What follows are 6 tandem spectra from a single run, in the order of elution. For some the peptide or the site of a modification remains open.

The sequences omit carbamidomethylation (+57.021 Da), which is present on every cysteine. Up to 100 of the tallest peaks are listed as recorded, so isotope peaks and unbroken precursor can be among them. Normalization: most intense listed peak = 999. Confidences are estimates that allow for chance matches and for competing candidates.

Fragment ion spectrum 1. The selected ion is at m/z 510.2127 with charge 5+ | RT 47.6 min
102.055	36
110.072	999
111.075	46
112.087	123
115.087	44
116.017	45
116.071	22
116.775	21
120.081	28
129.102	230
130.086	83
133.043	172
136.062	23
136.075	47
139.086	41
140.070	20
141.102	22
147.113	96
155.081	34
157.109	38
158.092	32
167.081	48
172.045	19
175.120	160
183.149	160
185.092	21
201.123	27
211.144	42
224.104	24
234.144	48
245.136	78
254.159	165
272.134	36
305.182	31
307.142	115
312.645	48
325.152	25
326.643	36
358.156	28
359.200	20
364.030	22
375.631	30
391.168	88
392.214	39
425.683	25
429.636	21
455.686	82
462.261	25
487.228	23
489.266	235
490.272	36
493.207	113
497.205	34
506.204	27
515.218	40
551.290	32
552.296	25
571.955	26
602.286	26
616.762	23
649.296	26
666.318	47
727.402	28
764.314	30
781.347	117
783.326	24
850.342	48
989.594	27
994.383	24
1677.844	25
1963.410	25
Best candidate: RDS(ph)SSHEETPGSHPLYGHGECK (0.35); alternatively RDSS(ph)SHEETPGSHPLYGHGECK (0.25); alternatively RDSSS(ph)HEETPGSHPLYGHGECK (0.25)
The fragments leave the site open.
Organism: Homo sapiens
Measured neutral mass: 2546.027 Da
Peak assignments (first sequence):
m/z 102.06: imm(E)
m/z 110.07: imm(H)
m/z 111.08: imm(H) M+1
m/z 112.09: imm(R-NH3)
m/z 129.10: y(1)-H2O
m/z 130.09: y(1)-NH3
m/z 133.04: imm(C(cam))
m/z 136.08: imm(Y)
m/z 147.11: y(1)
m/z 155.08: int. PG
m/z 183.15: int. PL-CO
m/z 211.14: int. PL
m/z 272.13: b(2)
m/z 307.14: y(2)
m/z 326.64: b(6)-H3PO4 2+
m/z 375.63: b(6) 2+
m/z 391.17: b(7)-H3PO4 2+
m/z 455.69: b(8)-H3PO4 2+
m/z 493.21: y(4)
m/z 506.20: b(9)-H3PO4 2+
m/z 515.22: b(5)-H3PO4
m/z 850.34: y(7)

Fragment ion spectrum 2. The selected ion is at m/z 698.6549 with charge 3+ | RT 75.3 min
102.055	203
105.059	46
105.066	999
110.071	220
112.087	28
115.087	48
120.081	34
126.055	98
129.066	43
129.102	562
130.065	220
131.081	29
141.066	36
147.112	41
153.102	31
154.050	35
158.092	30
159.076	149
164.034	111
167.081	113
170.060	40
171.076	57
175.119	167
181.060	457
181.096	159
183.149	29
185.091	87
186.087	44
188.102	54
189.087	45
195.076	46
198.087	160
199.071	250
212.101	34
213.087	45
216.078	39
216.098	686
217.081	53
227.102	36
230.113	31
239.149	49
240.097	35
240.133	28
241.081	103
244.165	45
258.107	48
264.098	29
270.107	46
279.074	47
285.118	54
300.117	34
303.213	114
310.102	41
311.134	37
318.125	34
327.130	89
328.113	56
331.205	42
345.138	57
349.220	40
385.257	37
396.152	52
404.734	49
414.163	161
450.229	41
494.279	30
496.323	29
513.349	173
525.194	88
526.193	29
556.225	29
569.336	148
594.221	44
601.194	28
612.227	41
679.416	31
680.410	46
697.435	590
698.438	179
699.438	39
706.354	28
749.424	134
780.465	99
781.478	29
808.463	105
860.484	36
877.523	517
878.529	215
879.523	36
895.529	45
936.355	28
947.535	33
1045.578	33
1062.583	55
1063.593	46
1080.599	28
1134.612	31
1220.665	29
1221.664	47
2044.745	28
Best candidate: SQESGGTESAANPT(ph)PSPIRK (0.70); alternatively SQESGGTES(ph)AANPTPSPIRK (0.05); alternatively SQES(ph)GGTESAANPTPSPIRK (0.05)
The fragments leave the site open.
Organism: Homo sapiens
Measured neutral mass: 2092.943 Da
Peak assignments (first sequence):
m/z 102.06: imm(E)
m/z 112.09: imm(R-NH3)
m/z 129.10: y(1)-H2O
m/z 147.11: y(1)
m/z 188.10: a(2)
m/z 198.09: b(2)-H2O
m/z 199.07: b(2)-NH3
m/z 212.10: int. SAA-H2O
m/z 216.10: b(2)
m/z 230.11: int. SAA
m/z 303.21: y(2)
m/z 327.13: b(3)-H2O
m/z 328.11: b(3)-NH3
m/z 345.14: b(3)
m/z 349.22: y(6) 2+
m/z 414.16: b(4)-H2O
m/z 496.32: y(4)-NH3
m/z 513.35: y(4)
m/z 680.41: y(6)-NH3
m/z 780.47: y(7)-H3PO4
m/z 877.52: y(8)-H3PO4
m/z 878.53: y(8)-H3PO4 M+1
m/z 1220.67: y(12)-H3PO4

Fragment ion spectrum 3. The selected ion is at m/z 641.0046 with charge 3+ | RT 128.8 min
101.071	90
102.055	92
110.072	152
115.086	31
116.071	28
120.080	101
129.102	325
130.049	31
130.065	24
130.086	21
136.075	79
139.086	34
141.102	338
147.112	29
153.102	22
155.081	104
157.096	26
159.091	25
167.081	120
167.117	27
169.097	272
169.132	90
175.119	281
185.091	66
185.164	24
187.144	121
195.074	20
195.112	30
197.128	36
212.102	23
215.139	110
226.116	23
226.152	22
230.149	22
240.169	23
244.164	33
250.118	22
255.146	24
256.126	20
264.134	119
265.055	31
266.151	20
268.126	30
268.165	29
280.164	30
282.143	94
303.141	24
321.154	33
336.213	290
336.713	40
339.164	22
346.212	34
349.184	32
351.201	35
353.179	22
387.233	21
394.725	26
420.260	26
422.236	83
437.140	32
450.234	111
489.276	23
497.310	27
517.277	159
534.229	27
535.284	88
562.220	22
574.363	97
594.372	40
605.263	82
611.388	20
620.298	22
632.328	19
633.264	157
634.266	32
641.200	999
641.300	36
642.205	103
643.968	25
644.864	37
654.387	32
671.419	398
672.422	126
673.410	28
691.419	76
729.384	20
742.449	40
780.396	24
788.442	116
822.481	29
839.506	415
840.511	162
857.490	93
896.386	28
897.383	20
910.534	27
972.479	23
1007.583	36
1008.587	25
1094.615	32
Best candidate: APST(ph)PVPPSPAPAPGLTKR (0.80); alternatively APS(ph)TPVPPSPAPAPGLTKR (0.15)
The fragments leave the site open.
Organism: Homo sapiens
Measured neutral mass: 1919.992 Da
Peak assignments (first sequence):
m/z 141.10: a(2)
m/z 155.08: int. PG
m/z 157.10: int. PS-CO
m/z 167.08: int. PS-H2O
m/z 167.12: int. PP-CO
m/z 169.10: b(2)
m/z 169.13: int. PV-CO
m/z 175.12: y(1)
m/z 185.09: int. PS
m/z 187.14: int. LT-CO
m/z 195.11: int. PP
m/z 197.13: int. PV
m/z 215.14: int. LT
m/z 226.12: int. APG
m/z 230.15: int. TK
m/z 256.13: b(3)
m/z 264.13: int. PPS-H2O
m/z 268.17: int. PGL
m/z 282.14: int. PPS
m/z 336.21: y(6) 2+
m/z 336.71: y(6) 2+ M+1
m/z 339.16: b(4)-H3PO4
m/z 353.18: int. PSPA
m/z 387.23: y(3)-NH3
m/z 420.26: y(8) 2+
m/z 437.14: b(4)
m/z 450.23: int. PPSPA
m/z 535.28: b(6)-H3PO4
m/z 562.22: int. PST(ph)PV
m/z 574.36: y(5)
m/z 605.26: a(6)
m/z 632.33: b(7)-H3PO4
m/z 633.26: b(6)
m/z 634.27: b(6) M+1
m/z 644.86: y(13) 2+
m/z 654.39: y(6)-NH3
m/z 671.42: y(6)
m/z 672.42: y(6) M+1
m/z 729.38: b(8)-H3PO4
m/z 742.45: y(7)
m/z 822.48: y(8)-NH3
m/z 839.51: y(8)
m/z 840.51: y(8) M+1
m/z 896.39: b(9)-H2O
m/z 897.38: b(9)-H2O M+1
m/z 910.53: y(9)
m/z 1007.58: y(10)
m/z 1008.59: y(10) M+1
m/z 1094.62: y(11)

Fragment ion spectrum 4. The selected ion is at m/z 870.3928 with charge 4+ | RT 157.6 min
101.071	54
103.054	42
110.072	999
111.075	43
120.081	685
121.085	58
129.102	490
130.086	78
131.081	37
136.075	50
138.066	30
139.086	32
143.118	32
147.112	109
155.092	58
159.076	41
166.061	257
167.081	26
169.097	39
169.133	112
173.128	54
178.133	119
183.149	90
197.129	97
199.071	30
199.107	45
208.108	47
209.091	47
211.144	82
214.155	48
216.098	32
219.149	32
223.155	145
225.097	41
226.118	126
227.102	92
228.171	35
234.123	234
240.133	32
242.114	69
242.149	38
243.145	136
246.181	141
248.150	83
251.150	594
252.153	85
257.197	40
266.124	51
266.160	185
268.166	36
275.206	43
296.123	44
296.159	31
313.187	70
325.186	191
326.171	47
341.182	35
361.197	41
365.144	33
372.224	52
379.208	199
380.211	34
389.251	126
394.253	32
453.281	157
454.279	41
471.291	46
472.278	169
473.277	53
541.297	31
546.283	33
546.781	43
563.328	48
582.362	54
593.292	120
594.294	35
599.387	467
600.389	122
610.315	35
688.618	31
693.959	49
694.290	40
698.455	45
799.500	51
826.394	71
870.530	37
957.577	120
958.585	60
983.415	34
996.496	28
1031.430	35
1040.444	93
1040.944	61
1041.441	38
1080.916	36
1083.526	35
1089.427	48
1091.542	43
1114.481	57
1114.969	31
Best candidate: HKKPVNYS(ph)QFDHS(ph)DSDDDFVSATVPLNKK (0.25); alternatively HKKPVNYS(ph)QFDHSDS(ph)DDDFVSATVPLNKK (0.25); alternatively HKKPVNYSQFDHS(ph)DS(ph)DDDFVSATVPLNKK (0.20); alternatively HKKPVNY(ph)S(ph)QFDHSDSDDDFVSATVPLNKK (0.10)
The fragments leave the site open.
Measured neutral mass: 3477.542 Da
Peak assignments (first sequence):
m/z 101.07: imm(Q)
m/z 110.07: imm(H)
m/z 111.08: imm(H) M+1
m/z 120.08: imm(F)
m/z 121.09: imm(F) M+1
m/z 129.10: y(1)-H2O
m/z 130.09: y(1)-NH3
m/z 136.08: imm(Y)
m/z 147.11: y(1)
m/z 248.15: b(2)-H2O
m/z 257.20: y(2)-H2O
m/z 266.16: b(2)
m/z 275.21: y(2)
m/z 325.19: int. PLN
m/z 372.22: y(3)-NH3
m/z 389.25: y(3)
m/z 394.25: b(3)
m/z 453.28: int. PLNK
m/z 582.36: y(5)-NH3
m/z 599.39: y(5)
m/z 600.39: y(5) M+1
m/z 698.46: y(6)
m/z 799.50: y(7)
m/z 957.58: y(9)
m/z 958.59: y(9) M+1
m/z 1080.92: b(17) 2+
m/z 1089.43: b(18)-H3PO4 2+
m/z 1114.48: y(28) 3+

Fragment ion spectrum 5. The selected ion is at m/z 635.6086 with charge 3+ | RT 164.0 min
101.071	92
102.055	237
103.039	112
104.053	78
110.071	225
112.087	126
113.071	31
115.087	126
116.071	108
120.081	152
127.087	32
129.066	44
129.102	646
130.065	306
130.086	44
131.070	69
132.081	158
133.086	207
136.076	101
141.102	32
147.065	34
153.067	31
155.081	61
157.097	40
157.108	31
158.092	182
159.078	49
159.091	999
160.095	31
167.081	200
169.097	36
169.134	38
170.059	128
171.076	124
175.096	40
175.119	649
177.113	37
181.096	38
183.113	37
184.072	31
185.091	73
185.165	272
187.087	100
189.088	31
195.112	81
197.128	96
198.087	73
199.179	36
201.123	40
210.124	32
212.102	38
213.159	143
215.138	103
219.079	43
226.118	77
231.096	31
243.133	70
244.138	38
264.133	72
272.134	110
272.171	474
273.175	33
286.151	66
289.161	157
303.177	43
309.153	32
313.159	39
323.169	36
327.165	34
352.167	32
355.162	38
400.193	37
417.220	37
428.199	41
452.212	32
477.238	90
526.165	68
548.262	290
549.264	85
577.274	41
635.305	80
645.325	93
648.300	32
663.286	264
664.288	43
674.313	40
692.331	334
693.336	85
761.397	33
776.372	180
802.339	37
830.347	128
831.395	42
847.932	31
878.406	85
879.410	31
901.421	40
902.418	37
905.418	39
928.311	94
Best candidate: TDKTMT(ph)ELEIDMNQR (0.85); alternatively TDKT(ph)MTELEIDMNQR (0.10)
The fragments leave the site open.
Organism: Homo sapiens
Measured neutral mass: 1903.804 Da
Peak assignments (first sequence):
m/z 101.07: imm(Q)
m/z 102.06: imm(E)
m/z 104.05: imm(M)
m/z 112.09: imm(R-NH3)
m/z 157.11: y(1)-H2O
m/z 158.09: y(1)-NH3
m/z 175.12: y(1)
m/z 189.09: a(2)
m/z 286.15: y(2)-NH3
m/z 303.18: y(2)
m/z 327.17: b(3)-H2O
m/z 400.19: y(3)-NH3
m/z 417.22: y(3)
m/z 548.26: y(4)
m/z 549.26: y(4) M+1
m/z 663.29: y(5)
m/z 664.29: y(5) M+1
m/z 776.37: y(6)
m/z 905.42: y(7)

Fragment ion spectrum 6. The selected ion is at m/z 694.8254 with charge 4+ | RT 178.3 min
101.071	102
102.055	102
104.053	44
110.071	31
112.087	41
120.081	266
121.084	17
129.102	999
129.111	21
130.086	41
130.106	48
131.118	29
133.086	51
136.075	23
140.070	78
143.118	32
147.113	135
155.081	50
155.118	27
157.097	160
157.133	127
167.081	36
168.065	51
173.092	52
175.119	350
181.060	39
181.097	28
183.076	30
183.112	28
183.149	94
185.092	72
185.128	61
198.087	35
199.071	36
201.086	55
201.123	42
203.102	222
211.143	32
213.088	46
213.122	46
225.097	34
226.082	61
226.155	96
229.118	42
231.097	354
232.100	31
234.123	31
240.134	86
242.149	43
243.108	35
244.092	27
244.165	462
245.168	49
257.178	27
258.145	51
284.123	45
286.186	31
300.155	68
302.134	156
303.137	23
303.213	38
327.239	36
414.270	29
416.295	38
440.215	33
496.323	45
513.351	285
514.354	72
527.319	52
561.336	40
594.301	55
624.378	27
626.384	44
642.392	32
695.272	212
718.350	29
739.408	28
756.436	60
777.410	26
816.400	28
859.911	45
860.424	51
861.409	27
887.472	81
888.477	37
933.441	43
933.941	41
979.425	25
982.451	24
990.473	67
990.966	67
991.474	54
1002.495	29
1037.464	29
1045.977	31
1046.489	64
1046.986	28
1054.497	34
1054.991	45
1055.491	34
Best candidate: GVTEAIQNFSFRS(ph)QEDMNEPLKR (0.80); alternatively GVTEAIQNFS(ph)FRSQEDMNEPLKR (0.15)
The fragments leave the site open.
Organism: Homo sapiens
Measured neutral mass: 2775.272 Da
Peak assignments (first sequence):
m/z 101.07: imm(Q)
m/z 102.06: imm(E)
m/z 104.05: imm(M)
m/z 112.09: imm(R-NH3)
m/z 120.08: imm(F)
m/z 121.08: imm(F) M+1
m/z 129.10: a(2)
m/z 130.11: a(2) M+1
m/z 157.10: b(2)
m/z 157.13: int. AI-CO
m/z 173.09: int. EA-CO
m/z 175.12: y(1)
m/z 183.08: int. EA-H2O
m/z 183.11: int. VT-H2O
m/z 183.15: int. PL-CO
m/z 185.13: int. AI
m/z 201.09: int. EA
m/z 201.12: int. VT
m/z 203.10: int. TE-CO
m/z 211.14: int. PL
m/z 213.09: int. TE-H2O
m/z 226.08: int. NE-H2O
m/z 231.10: int. TE
m/z 232.10: int. TE M+1
m/z 240.13: b(3)-H2O
m/z 242.15: int. IQ
m/z 243.11: int. QN
m/z 244.09: int. NE
m/z 257.18: y(4) 2+
m/z 258.15: b(3)
m/z 284.12: int. TEA-H2O
m/z 286.19: y(2)-NH3
m/z 302.13: int. TEA
m/z 303.14: int. TEA M+1
m/z 303.21: y(2)
m/z 416.30: y(3)
m/z 440.22: b(5)-H2O
m/z 496.32: y(4)-NH3
m/z 513.35: y(4)
m/z 514.35: y(4) M+1
m/z 624.38: y(5)-H2O
m/z 642.39: y(5)
m/z 739.41: y(6)-NH3
m/z 756.44: y(6)
m/z 816.40: y(13)-H3PO4 2+
m/z 859.91: y(14)-H3PO4 2+
m/z 887.47: y(7)
m/z 888.48: y(7) M+1
m/z 933.44: y(15)-H3PO4 2+
m/z 933.94: y(15)-H3PO4 2+ M+1
m/z 990.47: y(16)-H3PO4 2+
m/z 990.97: y(16)-H3PO4 2+ M+1
m/z 991.47: y(16)-H3PO4 2+ M+2
m/z 1002.50: y(8)
m/z 1054.50: y(17)-H3PO4 2+
m/z 1054.99: y(17)-H3PO4 2+ M+1
m/z 1055.49: y(17)-H3PO4 2+ M+2

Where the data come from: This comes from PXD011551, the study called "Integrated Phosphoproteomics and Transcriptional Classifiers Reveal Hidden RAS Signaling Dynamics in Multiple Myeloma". The sample analysed here came from Homo sapiens. Conditions of this sample: health: multiple myeloma; strain: MM.1S; extract: phosphopeptide enrichment (Fe3+-IMAC). The enzyme used for digestion was trypsin. Tandem mass spectra were obtained on Q Exactive Plus by means of HCD fragmentation.